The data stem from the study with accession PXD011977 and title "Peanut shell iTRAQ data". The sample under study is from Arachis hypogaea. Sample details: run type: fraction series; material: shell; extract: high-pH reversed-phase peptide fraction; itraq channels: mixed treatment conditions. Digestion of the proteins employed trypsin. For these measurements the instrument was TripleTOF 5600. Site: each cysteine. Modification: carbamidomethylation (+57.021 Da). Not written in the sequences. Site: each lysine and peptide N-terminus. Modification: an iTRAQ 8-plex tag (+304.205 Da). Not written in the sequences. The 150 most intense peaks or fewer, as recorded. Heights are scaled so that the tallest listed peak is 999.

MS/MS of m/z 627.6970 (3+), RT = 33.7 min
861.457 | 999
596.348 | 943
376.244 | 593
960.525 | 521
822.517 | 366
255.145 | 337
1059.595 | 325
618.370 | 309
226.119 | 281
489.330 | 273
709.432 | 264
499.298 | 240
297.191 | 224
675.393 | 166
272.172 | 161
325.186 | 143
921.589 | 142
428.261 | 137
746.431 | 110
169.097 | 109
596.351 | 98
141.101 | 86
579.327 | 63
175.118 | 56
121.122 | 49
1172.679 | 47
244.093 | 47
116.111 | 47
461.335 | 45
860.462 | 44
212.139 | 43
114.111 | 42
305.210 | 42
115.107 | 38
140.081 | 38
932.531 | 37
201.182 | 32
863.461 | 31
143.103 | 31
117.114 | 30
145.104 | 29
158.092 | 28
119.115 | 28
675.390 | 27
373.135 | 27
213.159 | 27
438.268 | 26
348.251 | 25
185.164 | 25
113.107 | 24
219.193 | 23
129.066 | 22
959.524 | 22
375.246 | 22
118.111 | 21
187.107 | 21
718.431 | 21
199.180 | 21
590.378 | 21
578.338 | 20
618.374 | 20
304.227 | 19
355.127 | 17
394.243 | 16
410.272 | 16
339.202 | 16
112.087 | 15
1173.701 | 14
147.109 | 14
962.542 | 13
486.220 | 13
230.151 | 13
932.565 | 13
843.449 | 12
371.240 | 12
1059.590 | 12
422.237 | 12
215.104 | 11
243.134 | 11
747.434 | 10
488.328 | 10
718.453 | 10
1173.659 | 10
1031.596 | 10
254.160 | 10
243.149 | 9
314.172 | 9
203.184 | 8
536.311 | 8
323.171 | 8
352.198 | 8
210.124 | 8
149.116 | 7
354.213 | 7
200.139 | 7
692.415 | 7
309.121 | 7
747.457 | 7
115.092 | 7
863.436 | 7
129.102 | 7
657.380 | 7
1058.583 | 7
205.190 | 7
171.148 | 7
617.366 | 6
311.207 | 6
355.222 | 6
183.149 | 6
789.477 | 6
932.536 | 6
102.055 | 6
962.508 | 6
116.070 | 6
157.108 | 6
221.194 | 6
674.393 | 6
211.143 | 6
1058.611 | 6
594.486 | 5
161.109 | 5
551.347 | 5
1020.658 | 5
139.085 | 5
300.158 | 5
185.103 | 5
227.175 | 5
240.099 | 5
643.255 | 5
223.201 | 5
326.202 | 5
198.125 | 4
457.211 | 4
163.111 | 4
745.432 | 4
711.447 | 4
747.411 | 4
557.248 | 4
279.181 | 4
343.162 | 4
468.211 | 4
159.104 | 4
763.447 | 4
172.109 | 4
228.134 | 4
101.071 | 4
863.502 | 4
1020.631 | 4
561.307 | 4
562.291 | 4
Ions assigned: 175.118 y1, 272.172 y2, 371.240 y3, 428.261 y4, 499.298 y5, 596.351 y6, 709.432 y7, 355.222 y7(2+), 822.517 y8, 921.589 y9, 1020.658 y10, 376.244 b1, 489.330 b2, 618.374 b3, 675.393 b4, 746.431 b5, 861.457 b6, 960.525 b7, 1059.595 b8, 1172.679 b9, 157.108 y1-H2O, 158.092 y1-NH3, 254.160 y2-H2O, 255.145 y2-NH3, 354.213 y3-NH3, 579.327 y6-NH3, 692.415 y7-NH3, 657.380 b4-H2O, 843.449 b6-H2O, 348.251 a1, 461.335 a2, 590.378 a3, 932.531 a7, 1031.596 a8, 101.071 GA-CO internal, 129.066 GA internal, 141.101 PA-CO internal, 169.097 PA internal, 183.149 IP-CO internal, 185.164 VI-CO internal, 187.107 DV-CO internal, 199.180 II-CO internal, 211.143 IP internal, 213.159 VI internal, 215.104 DV internal, 226.119 PAG internal, 227.175 II internal, 228.134 AGV internal, 243.134 LE internal, 244.093 GAD internal, 314.172 DVV internal, 325.186 PAGV internal, 339.202 IPAG internal, 343.162 GADV internal, 373.135 EGAD internal, 422.237 PAGVP internal, 102.055 imm. E, 112.087 imm. R-NH3, 305.210 whole tag, 113.107 reporter ion, 114.111 reporter ion, 115.107 reporter ion, 116.111 reporter ion, 117.114 reporter ion, 118.111 reporter ion, 119.115 reporter ion, 121.122 reporter ion, 747.434 b5 iso1
Best match: ALEGADVVIIPAGVPR
ID confidence: 0.99
PTMs: only the fixed ones
Formula: C78[13C]7H145N22[15N]O24
Calculated monoisotopic mass: 1880.1038 Da
Mass error: -18.4 ppm
Explained intensity: 73%
Cleavages seen: 15 of 15
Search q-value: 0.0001